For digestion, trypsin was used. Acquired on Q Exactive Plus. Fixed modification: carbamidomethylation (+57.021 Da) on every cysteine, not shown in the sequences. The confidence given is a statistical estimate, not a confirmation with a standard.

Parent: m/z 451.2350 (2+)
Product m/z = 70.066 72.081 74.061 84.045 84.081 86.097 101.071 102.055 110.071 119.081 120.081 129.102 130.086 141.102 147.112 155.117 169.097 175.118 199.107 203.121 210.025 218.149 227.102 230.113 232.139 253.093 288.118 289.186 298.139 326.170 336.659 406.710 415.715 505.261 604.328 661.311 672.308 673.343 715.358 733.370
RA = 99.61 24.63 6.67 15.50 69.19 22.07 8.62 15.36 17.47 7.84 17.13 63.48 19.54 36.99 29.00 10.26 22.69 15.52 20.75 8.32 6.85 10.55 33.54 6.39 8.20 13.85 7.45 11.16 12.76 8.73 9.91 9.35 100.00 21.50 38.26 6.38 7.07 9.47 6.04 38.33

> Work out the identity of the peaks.
imm P	70.066
imm V	72.081
imm E-18	84.045
imm K-17	84.081
imm E	102.055
y1-18	129.102
y1-17	130.086
a2	141.102
y1	147.112
b2	169.097
internal PE-28	199.107
y2	218.149
internal PE	227.102
internal SEA	288.118
y3	289.186
b3	298.139
internal PEV	326.170
y8-18^2	406.710
y8^2	415.715
y5	505.261
y6	604.328
y7-18	715.358
y7	733.370

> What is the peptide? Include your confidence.
APEVSEAAK [confident, 99%]